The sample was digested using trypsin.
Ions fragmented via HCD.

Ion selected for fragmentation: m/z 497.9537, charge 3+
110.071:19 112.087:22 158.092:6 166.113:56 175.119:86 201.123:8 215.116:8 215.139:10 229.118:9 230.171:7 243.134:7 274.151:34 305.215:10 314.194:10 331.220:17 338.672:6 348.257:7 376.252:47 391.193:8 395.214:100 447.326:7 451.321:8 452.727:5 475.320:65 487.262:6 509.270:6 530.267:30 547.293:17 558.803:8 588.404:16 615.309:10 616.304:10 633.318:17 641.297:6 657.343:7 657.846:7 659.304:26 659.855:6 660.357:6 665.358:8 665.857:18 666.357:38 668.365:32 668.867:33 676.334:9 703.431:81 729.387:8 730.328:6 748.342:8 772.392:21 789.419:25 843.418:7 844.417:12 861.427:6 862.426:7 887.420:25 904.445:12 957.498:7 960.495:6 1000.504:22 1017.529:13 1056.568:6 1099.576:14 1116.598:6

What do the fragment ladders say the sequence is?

Precursor record: m/z 497.9537 | charge 3+ | neutral mass 1490.839 Da.

From a start of water plus a proton (19.018), the y ions read from the C-terminal end:
y1 175.119: +156.101 = R
y2 331.220: +156.101 = R
y4 547.293: +216.073 = a gap, perhaps D + T, or E + S
y5 676.334: +129.041 = E
y6 789.419: +113.085 = L/I
y7 904.445: +115.026 = D
y8 1017.529: +113.084 = L/I
y9 1116.598: +99.069 = V
Whole peptide (MH+) minus the last y ion: 375.25 = A with the terminal +304.21

From a start of one proton (1.007), the b ions read from the N-terminal end:
b1 376.252: +375.245 = A with the terminal +304.21
b2 475.320: +99.068 = V
b3 588.404: +113.084 = L/I
b4 703.431: +115.027 = D

From these steps alone: [TMTpro]-AVLDLE(216.073 Da)RR. Read L as L or I.

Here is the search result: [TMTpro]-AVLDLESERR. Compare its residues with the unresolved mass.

Gap 216.073 -> SE (216.075)
Calculated mass 1490.838 Da; observed 1490.839 Da.

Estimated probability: 99%
Peak labels: 112.087 is imm. R-NH3 | 158.092 is y1-NH3 | 166.113 is y2^2+ | 175.119 is y1 | 201.123 is internal-LD-CO | 215.139 is internal-LE-CO | 229.118 is internal-LD | 243.134 is internal-LE | 274.151 is y4^2+ | 305.215 is tag ion | 314.194 is y2-NH3 | 331.220 is y2 | 338.672 is y5^2+ | 348.257 is a1 | 376.252 is b1 | 395.214 is y6^2+ | 447.326 is a2 | 452.727 is y7^2+ | 475.320 is b2 | 509.270 is y8^2+ | 530.267 is y4-NH3 | 547.293 is y4 | 558.803 is y9^2+ | 588.404 is b3 | 659.304 is y5-NH3 | 676.334 is y5 | 703.431 is b4 | 772.392 is y6-NH3 | 789.419 is y6 | 887.420 is y7-NH3 | 904.445 is y7 | 1000.504 is y8-NH3 | 1017.529 is y8 | 1099.576 is y9-NH3 | 1116.598 is y9